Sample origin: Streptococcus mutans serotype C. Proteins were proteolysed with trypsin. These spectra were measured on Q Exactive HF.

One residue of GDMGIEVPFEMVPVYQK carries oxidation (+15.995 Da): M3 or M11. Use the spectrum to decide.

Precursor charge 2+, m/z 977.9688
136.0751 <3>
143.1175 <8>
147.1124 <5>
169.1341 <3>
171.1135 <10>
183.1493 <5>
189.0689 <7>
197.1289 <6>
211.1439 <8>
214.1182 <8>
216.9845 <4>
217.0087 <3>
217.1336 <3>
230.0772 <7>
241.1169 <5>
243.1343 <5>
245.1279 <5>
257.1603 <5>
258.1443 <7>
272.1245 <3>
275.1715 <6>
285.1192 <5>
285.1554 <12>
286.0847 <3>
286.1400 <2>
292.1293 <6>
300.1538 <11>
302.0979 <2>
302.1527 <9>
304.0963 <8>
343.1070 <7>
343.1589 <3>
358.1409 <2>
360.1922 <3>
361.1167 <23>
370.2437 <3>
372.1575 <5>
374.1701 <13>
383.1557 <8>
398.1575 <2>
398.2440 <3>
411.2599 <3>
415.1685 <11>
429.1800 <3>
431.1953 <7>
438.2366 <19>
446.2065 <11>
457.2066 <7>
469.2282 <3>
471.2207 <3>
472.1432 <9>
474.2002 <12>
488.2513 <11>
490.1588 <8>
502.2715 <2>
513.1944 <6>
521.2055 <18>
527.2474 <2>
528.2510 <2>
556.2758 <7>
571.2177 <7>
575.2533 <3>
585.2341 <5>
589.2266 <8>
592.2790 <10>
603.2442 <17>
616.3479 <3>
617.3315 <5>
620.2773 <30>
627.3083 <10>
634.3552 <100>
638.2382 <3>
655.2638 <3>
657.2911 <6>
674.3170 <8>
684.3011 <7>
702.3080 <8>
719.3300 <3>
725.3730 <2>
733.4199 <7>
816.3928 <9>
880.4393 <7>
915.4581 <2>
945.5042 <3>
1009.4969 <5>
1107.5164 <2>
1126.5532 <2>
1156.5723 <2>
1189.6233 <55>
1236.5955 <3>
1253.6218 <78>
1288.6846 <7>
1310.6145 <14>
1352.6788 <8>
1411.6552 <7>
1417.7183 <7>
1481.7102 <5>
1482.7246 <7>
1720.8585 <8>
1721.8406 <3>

The peptide is GDMGIEVPFEM[Oxidation]VPVYQK; the site is M11. On the basis of b4 at 361.1167, b6 at 603.2442 and y10 at 1253.6218, the site that fits is M11, not M3.

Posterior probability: 99%
Explained peaks:
- y1, 147.1124
- y2, 275.1715
- y3, 438.2366
- y5, 634.3552
- y6, 733.4199
- y8, 1009.4969
- y9, 1156.5723
- y10, 1253.6218
- y10(2+), 627.3083
- y11, 1352.6788
- y12, 1481.7102
- b3, 304.0963
- b4, 361.1167
- b5, 474.2002
- b6, 603.2442
- b7, 702.3080
- y2-H2O, 257.1603
- y2-NH3, 258.1443
- y5-NH3, 617.3315
- y8-CH4SO, 945.5042
- y10-CH4SO, 1189.6233
- y10-NH3, 1236.5955
- y11-CH4SO, 1288.6846
- b3-H2O, 286.0847
- b4-H2O, 343.1070
- b6-H2O, 585.2341
- b7-H2O, 684.3011
- a5, 446.2065
- a7, 674.3170
- GI-CO internal, 143.1175
- VP-CO internal, 169.1341
- GI internal, 171.1135
- MG internal, 189.0689
- VP internal, 197.1289
- PF-CO internal, 217.1336
- IE internal, 243.1343
- PF internal, 245.1279
- YQ internal, 292.1293
- GIE internal, 300.1538
- MGI internal, 302.1527
- PVY internal, 360.1922
- PFE internal, 374.1701
- MGIE internal, 431.1953
- PVYQ internal, 488.2513
- PFEM[Oxidation] internal, 521.2055
- PFEM[Oxidation]V internal, 620.2773
- imm Y, 136.0751
- y12+i, 1482.7246